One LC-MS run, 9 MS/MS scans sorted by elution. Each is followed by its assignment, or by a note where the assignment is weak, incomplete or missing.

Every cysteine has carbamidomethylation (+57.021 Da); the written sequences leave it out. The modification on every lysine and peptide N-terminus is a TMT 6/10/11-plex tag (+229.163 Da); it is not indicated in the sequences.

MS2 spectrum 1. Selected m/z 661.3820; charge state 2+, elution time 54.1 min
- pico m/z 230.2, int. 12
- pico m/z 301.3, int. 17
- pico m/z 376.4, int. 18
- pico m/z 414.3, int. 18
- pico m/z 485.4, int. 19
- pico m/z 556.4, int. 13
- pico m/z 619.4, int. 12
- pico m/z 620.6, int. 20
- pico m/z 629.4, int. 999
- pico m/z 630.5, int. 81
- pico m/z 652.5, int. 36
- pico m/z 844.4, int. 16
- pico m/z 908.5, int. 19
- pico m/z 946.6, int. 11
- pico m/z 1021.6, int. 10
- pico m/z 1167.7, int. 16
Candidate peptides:
1. AIAAM(+15.99)NEK, fairly confident, 90%
Backbone bonds with an ion: 5 of 7
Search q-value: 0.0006
Ion assignments:
mz,ion
301.3,b1
376.4,y1
485.4,b3
556.4,b4
619.4,y3
652.5,prec-H2O 2+
946.6,b7

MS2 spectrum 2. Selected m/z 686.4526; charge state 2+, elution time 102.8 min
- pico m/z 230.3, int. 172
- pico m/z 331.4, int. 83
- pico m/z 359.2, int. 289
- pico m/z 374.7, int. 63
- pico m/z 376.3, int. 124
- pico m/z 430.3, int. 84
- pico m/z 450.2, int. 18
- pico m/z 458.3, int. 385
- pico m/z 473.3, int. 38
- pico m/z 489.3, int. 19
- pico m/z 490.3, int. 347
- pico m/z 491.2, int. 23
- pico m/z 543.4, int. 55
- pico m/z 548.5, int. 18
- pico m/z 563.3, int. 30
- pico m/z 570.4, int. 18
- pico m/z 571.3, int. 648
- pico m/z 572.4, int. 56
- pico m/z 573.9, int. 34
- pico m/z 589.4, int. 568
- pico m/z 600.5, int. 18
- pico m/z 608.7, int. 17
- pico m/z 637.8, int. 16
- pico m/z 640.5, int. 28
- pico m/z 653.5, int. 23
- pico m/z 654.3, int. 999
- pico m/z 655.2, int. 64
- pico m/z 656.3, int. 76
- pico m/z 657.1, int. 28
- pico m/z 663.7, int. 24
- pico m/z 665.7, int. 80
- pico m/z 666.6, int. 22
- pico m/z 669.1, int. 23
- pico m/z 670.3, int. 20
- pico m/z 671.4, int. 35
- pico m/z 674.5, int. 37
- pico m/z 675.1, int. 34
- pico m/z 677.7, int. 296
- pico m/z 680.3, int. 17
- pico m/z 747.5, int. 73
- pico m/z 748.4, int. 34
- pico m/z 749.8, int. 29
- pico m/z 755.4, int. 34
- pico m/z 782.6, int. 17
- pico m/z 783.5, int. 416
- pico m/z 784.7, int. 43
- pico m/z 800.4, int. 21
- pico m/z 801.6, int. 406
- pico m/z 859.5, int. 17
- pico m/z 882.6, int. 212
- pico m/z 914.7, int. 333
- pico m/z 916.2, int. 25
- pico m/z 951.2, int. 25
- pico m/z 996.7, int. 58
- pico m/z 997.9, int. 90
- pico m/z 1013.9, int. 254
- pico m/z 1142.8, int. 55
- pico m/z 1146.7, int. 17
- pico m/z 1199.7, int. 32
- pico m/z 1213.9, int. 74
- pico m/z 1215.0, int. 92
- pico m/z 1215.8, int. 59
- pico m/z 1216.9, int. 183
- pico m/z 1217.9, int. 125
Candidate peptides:
1. Q(+0.98)VILVVNK, confident, 99%
Backbone bonds with an ion: 6 of 7
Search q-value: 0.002
Ion assignments:
mz,ion
331.4,a1
359.2,b1
376.3,y1
430.3,a2
458.3,b2
473.3,y2-NH3
490.3,y2
491.2,y2 M+1
543.4,a3
571.3,b3
589.4,y3
671.4,y4-NH3
677.7,prec-H2O 2+
783.5,b5
784.7,b5 M+1
801.6,y5
882.6,b6
914.7,y6

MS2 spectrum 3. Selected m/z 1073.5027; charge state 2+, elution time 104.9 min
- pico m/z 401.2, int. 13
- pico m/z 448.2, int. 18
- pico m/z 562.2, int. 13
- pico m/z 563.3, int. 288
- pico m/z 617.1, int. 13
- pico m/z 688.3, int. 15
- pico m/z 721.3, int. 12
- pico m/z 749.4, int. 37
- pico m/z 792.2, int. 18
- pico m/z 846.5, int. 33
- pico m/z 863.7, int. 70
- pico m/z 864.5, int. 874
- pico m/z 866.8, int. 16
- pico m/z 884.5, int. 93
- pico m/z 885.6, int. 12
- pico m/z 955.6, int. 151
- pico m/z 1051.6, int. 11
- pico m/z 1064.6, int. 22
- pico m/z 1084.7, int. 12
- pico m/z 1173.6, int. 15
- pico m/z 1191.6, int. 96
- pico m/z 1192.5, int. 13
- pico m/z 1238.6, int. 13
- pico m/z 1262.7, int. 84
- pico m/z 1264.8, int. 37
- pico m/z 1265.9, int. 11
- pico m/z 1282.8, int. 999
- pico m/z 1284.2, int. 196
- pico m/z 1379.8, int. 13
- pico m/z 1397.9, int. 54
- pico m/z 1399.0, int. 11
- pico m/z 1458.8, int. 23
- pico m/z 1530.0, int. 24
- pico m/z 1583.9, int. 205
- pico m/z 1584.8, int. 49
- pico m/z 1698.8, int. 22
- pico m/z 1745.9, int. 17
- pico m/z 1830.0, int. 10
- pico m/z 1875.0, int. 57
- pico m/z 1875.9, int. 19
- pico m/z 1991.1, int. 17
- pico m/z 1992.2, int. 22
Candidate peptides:
1. SMDWDPTEAPVASEEPR, confident, 99%
Backbone bonds with an ion: 10 of 16
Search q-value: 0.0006
Ion assignments:
mz,ion
563.3,b3
749.4,b4
846.5,b5-H2O
864.5,b5
884.5,y8
885.6,y8 M+1
955.6,y9
1064.6,prec-H2O 2+
1173.6,b8-H2O
1191.6,b8
1192.5,b8 M+1
1262.7,b9
1264.8,y12-H2O
1265.9,y12-H2O M+1
1282.8,y12
1379.8,y13-H2O
1397.9,y13
1399.0,y13 M+1
1458.8,b11
1530.0,b12
1583.9,y14
1584.8,y14 M+1
1698.8,y15
1745.9,b14
1875.0,b15
1875.9,b15 M+1

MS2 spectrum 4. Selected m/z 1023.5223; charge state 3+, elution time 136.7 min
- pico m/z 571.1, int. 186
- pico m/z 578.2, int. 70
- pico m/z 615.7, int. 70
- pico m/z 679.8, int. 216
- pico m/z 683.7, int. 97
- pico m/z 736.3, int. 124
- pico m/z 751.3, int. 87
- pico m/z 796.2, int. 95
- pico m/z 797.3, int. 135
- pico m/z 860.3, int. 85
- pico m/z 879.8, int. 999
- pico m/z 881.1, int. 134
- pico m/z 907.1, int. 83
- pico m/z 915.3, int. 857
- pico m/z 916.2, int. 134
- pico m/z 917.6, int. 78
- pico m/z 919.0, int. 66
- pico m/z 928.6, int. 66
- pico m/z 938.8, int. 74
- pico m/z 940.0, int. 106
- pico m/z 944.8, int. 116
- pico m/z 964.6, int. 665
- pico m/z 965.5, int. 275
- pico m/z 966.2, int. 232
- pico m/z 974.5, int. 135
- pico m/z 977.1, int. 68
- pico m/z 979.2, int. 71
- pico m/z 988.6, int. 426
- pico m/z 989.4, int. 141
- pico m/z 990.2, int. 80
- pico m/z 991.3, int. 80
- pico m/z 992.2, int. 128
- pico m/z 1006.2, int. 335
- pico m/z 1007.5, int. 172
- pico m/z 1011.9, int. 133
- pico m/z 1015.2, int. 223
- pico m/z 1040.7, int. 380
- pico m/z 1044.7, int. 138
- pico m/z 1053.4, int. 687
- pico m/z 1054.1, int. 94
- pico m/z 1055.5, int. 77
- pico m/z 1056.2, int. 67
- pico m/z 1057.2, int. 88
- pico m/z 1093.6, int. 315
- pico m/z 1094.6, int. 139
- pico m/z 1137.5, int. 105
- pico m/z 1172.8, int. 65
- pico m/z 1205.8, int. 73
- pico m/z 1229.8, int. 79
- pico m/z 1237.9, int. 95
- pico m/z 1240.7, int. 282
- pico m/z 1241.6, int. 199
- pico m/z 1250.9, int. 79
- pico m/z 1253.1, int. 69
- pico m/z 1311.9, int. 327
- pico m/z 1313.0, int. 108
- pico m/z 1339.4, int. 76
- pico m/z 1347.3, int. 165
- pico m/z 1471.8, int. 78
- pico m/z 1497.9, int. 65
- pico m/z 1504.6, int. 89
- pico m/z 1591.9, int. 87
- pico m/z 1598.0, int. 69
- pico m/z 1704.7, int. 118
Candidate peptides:
1. AYHEQ(+0.98)LSVAEITNAAFEPASMMAK, leaning, 75%
Ion assignments:
mz,ion
578.2,y3
615.7,b9 2+
679.8,b10 2+
736.3,b11 2+
879.8,b14 2+
915.3,b15 2+
964.6,y7
965.5,y7 M+1
988.6,b16 2+
1053.4,b17 2+
1093.6,y8
1094.6,y8 M+1
1137.5,b19 2+
1229.8,b9
1240.7,y9
1241.6,y9 M+1
1311.9,b22 2+ or y10
1347.3,b23 2+
1471.8,b11
1598.0,y13

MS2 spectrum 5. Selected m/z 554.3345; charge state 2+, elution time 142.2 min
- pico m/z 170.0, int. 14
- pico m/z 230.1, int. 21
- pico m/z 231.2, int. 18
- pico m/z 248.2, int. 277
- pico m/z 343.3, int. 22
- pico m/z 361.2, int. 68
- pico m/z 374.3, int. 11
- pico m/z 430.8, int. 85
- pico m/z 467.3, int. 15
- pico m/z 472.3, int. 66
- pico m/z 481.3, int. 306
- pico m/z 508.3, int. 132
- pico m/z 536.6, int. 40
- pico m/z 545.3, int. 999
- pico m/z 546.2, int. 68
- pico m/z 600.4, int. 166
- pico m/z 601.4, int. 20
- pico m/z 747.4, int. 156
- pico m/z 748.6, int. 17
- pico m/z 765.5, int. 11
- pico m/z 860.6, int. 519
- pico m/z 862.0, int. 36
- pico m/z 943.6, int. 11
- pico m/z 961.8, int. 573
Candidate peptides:
1. LSGIFLTQ, confident, 99%
Backbone bonds with an ion: 5 of 7
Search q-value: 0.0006
Ion assignments:
mz,ion
230.1,y2-H2O
248.2,y2
343.3,b1
361.2,y3
508.3,y4
545.3,prec-H2O 2+
600.4,b4
601.4,b4 M+1
747.4,b5
860.6,b6
943.6,b7-H2O
961.8,b7

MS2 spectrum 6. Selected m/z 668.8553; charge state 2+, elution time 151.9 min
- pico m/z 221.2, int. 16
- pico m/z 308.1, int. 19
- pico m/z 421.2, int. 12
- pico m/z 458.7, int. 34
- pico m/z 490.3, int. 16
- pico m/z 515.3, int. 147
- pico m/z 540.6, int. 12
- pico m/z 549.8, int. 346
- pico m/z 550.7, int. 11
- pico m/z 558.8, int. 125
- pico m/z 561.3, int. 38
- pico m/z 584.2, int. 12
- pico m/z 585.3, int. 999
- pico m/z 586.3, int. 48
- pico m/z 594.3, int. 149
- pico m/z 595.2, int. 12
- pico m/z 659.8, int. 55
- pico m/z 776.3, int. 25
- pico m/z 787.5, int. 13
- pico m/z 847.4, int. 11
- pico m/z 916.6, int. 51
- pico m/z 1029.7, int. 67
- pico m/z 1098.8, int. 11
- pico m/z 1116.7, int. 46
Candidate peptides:
1. LFAPEELSAM, fairly confident, 90%
Backbone bonds with an ion: 5 of 9
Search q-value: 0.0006
Ion assignments:
mz,ion
221.2,y2
308.1,y3
421.2,y4
561.3,b3
659.8,prec-H2O 2+
776.3,y7
787.5,b5
916.6,b6
1029.7,b7
1116.7,b8

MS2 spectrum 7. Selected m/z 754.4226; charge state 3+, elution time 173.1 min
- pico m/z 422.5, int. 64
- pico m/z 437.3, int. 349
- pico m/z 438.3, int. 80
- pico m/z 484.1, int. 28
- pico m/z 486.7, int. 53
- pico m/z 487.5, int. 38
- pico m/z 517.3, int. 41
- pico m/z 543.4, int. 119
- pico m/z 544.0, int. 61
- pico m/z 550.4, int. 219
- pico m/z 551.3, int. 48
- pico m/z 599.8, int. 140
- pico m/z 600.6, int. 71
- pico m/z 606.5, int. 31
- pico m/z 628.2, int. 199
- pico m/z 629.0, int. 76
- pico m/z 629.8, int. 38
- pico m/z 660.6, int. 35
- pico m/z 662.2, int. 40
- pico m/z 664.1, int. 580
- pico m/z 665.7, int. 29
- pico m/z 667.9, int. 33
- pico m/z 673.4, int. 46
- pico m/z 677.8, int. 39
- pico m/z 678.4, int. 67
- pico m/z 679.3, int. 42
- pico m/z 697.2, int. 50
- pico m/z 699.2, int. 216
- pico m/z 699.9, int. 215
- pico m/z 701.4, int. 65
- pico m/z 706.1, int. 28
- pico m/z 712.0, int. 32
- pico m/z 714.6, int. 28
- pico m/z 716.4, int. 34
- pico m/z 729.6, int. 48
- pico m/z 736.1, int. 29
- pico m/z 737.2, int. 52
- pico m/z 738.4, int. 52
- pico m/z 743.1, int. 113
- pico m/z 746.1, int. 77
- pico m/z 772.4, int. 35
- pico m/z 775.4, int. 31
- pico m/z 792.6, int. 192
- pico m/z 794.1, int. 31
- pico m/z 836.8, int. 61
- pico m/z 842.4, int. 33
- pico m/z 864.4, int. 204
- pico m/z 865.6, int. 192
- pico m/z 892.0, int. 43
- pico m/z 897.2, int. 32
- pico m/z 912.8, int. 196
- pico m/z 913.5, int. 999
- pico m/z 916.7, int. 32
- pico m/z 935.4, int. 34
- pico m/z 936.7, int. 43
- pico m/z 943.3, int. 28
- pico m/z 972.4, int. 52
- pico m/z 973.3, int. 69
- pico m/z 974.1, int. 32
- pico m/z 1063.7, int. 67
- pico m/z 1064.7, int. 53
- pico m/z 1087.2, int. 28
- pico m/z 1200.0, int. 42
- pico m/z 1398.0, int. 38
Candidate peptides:
1. TLAGAEAELLGAAWQLPLAH, fairly confident, 90%
Backbone bonds with an ion: 9 of 19
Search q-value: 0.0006
Ion assignments:
mz,ion
437.3,y4
438.3,y4 M+1
543.4,b9 2+
550.4,y5
551.3,y5 M+1
599.8,b10 2+
628.2,b11 2+
664.1,b12 2+
678.4,y6
699.2,b13 2+
772.4,b6
792.6,b14 2+
864.4,y7
913.5,b16 2+
1063.7,y10
1064.7,y10 M+1

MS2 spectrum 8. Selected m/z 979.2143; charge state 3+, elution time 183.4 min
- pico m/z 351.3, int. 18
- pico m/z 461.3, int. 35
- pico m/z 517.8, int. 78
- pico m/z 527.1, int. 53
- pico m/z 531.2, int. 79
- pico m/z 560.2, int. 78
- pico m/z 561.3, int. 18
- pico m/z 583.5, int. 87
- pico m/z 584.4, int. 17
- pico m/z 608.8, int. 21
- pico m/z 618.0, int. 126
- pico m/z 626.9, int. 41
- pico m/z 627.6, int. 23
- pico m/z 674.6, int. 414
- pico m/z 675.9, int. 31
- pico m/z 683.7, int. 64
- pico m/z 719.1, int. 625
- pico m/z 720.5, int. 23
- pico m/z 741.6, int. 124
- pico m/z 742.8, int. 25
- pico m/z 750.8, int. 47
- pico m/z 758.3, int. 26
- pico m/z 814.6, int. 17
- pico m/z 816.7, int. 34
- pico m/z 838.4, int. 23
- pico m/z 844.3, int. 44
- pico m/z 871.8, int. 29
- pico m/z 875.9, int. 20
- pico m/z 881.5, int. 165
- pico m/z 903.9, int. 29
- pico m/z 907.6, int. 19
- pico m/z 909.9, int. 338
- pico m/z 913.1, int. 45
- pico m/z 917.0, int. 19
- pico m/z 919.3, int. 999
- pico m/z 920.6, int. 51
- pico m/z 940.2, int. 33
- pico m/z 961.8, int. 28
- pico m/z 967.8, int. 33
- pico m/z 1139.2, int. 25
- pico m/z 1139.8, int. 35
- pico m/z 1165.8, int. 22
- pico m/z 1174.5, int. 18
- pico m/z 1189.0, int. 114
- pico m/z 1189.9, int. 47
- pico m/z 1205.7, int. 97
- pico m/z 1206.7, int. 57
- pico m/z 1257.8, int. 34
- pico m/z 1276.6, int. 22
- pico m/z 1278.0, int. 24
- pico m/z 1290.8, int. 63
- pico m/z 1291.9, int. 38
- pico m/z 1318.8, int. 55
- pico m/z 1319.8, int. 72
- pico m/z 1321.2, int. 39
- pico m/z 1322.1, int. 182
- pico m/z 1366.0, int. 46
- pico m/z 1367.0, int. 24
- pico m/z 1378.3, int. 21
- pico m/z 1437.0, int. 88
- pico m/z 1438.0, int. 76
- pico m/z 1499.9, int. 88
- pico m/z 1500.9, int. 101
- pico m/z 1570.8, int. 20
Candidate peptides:
1. TTVPLPTLLSLAPVEATDEVVHQIY, fairly confident, 90%
Backbone bonds with an ion: 10 of 24
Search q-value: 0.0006
Ion assignments:
mz,ion
531.2,b3
560.2,y4
561.3,y4 M+1
583.5,b9 2+
719.1,b12 2+
741.6,b5
750.8,y13 2+
838.4,b6
881.5,b15 2+
967.8,b17 2+
1139.2,b20 2+
1165.8,b9
1189.0,b21 2+
1366.0,b11
1367.0,b11 M+1
1437.0,b12
1438.0,b12 M+1
1499.9,y13
1500.9,y13 M+1
1570.8,y14

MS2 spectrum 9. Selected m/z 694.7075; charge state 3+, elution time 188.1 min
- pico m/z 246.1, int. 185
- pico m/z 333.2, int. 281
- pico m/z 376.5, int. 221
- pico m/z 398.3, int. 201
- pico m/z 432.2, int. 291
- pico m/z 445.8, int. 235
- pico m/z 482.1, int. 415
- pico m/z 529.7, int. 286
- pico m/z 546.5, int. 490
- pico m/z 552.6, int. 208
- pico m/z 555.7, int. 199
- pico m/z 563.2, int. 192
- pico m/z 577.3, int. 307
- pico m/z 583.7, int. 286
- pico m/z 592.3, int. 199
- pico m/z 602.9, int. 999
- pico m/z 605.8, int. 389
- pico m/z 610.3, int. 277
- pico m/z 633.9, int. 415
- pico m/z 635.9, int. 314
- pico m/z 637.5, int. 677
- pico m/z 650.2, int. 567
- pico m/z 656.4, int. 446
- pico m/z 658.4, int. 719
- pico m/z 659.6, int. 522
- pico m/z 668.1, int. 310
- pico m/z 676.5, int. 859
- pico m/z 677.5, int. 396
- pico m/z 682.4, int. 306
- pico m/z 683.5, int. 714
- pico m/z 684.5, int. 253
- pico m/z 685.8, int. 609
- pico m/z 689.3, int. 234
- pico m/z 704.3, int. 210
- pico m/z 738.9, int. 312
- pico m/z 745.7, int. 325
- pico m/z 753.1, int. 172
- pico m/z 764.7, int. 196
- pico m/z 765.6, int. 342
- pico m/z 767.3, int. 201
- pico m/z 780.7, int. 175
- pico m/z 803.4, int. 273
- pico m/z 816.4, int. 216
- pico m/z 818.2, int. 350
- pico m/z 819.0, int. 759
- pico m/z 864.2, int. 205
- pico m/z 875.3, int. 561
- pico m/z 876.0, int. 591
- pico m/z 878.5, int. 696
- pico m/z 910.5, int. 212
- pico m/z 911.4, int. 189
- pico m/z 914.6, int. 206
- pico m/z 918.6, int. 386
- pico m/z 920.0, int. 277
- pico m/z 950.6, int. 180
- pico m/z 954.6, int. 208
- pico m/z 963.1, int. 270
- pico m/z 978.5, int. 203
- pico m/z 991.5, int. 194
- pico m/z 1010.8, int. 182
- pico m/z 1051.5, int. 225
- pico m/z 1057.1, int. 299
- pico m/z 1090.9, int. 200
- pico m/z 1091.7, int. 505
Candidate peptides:
1. SDGQ(+0.98)FVVQILDGFLSAR, tentative, 40%
2. SDGQFVVQ(+0.98)ILDGFLSAR, doubtful, 20%
Ion assignments, assuming the first:
mz,ion
246.1,y2
333.2,y3
432.2,b2
546.5,b8 2+
602.9,b9 2+
610.3,y11 2+
745.7,b12 2+
765.6,y7
819.0,b13 2+
876.0,b14 2+
878.5,y8
954.6,b16 2+
991.5,y9
1091.7,b8

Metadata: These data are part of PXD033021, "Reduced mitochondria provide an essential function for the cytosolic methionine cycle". Sample: Paratrimastix pyriformis. Conditions of this sample: material: cells; tmt channels: differential centrifugation subcellular fractions (LOPIT). Proteins were digested with trypsin. Mass spectrometer: Orbitrap Fusion. Fragmentation method: CID. MS2 resolution: low (0.5 m/z tolerance).